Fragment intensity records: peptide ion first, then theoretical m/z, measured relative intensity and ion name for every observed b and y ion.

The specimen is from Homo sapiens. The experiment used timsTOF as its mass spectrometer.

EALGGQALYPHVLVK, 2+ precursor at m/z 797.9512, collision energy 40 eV
201.087 41 b2
246.181 26 y2
314.171 23 b3
359.265 32 y3
371.193 27 b4
428.214 61 b5
458.334 52 y4
556.273 41 b6
595.393 29 y5
627.310 84 b7
692.445 100 y6
740.394 52 b8
855.509 65 y7
903.457 29 b9
968.593 36 y8
1039.630 56 y9
1137.569 11 b11
1167.688 42 y10
1224.710 16 y11
1236.637 34 b12
1281.731 17 y12
1349.721 24 b13
1394.815 12 y13
1448.790 12 b14

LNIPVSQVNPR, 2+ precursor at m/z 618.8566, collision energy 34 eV
228.134 21 b2
272.172 5 y2
341.218 4 b3
386.215 15 y3
438.271 4 b4
485.283 5 y4
613.342 5 y5
624.372 5 b6
700.374 38 y6
799.442 19 y7
896.495 100 y8
1009.579 5 y9
1123.622 6 y10

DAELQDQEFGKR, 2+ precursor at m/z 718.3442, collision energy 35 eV
316.114 83 b3
360.235 94 y3
429.198 94 b4
507.304 45 y4
557.257 100 b5
636.346 71 y5
672.284 87 b6
764.405 74 y6
800.342 53 b7
879.432 52 y7
1007.490 58 y8
1076.453 52 b9
1120.575 56 y9

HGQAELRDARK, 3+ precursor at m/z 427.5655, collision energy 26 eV
262.117 18 b5++
379.735 30 y6++
396.709 18 b7++
479.775 23 y8++
489.278 11 y4
523.226 100 b5
543.804 16 y9++
572.315 12 y10++
758.463 23 y6
887.506 14 y7
958.543 3 y8

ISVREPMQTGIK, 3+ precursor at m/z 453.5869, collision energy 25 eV
260.197 13 y2
317.218 12 y3
418.266 13 y4
471.247 10 b8++
521.771 8 b9++
530.284 9 y9++
546.325 6 y5
579.819 28 y10++
585.336 7 b5
623.335 100 y11++
677.365 11 y6
682.388 6 b6
774.418 6 y7
813.429 9 b7
903.460 7 y8
941.487 6 b8
1042.535 4 b9
1099.556 8 b10

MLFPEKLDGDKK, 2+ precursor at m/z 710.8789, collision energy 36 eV
245.132 66 b2
275.208 77 y2
392.200 39 b3
447.256 42 y4
562.283 100 y5
618.296 32 b5
675.367 44 y6
803.462 44 y7
932.505 45 y8
974.502 42 b8
1029.557 72 y9
1031.523 53 b9
1146.550 39 b10
1176.626 75 y10
1274.645 73 b11
1289.710 38 y11

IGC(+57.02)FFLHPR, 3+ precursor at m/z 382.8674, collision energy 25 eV
272.172 80 y2
331.143 35 b3
408.729 56 y6++
409.231 40 y3
488.745 63 y7++
522.315 100 y4
669.383 83 y5
816.452 14 y6

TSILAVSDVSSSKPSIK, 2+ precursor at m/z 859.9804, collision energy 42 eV
415.255 91 b4
486.292 67 b5
572.377 78 y5
585.361 78 b6
659.409 67 y6
672.393 56 b7
746.441 61 y7
787.420 32 b8
833.473 33 y8
932.541 68 y9
1047.568 37 y10
1060.552 66 b11
1134.600 100 y11
1233.668 59 y12
1304.706 24 y13
1417.790 35 y14

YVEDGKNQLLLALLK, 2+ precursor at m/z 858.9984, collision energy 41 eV
260.197 74 y2
373.281 71 y3
392.182 79 b3
444.318 90 y4
507.209 50 b4
557.402 69 y5
670.486 50 y6
692.325 100 b6
783.570 61 y7
1025.672 88 y9
1160.595 94 b10
1273.679 28 b11
1325.815 35 y12
1344.716 40 b12
1457.800 72 b13

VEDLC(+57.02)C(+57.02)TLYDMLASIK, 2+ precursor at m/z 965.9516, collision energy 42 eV
344.145 83 b3
347.229 44 y3
531.350 100 y5
617.260 70 b5
662.391 83 y6
777.291 70 b6
777.417 98 y7
940.481 63 y8
991.422 28 b8
1053.565 55 y9
1154.613 35 y10
1314.643 34 y11

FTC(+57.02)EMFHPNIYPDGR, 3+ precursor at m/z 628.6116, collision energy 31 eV
232.140 20 y2
409.154 10 b3
444.220 14 y4
466.235 100 y8++
534.765 24 y9++
538.197 15 b4
607.283 24 y5
608.299 53 y10++
673.819 65 y11++
720.367 16 y6
720.807 30 b11++
738.340 36 y12++
816.305 19 b6
818.356 34 y13++
834.410 10 y7
868.880 21 y14++
931.463 42 y8
953.364 23 b7
1068.522 35 y9
1277.544 14 b10

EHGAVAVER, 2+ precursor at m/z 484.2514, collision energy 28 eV
267.109 65 b2
304.162 54 y2
324.130 20 b3
395.167 31 b4
403.230 21 y3
474.267 38 y4
494.236 41 b5
565.273 32 b6
573.336 30 y5
644.373 61 y6
701.394 100 y7
838.453 37 y8

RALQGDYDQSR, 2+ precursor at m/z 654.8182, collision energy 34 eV
390.210 62 y3
641.337 100 b6
668.300 79 y5
804.400 28 b7
1047.485 70 b9
1081.491 49 y9
1134.517 41 b10
1152.528 43 y10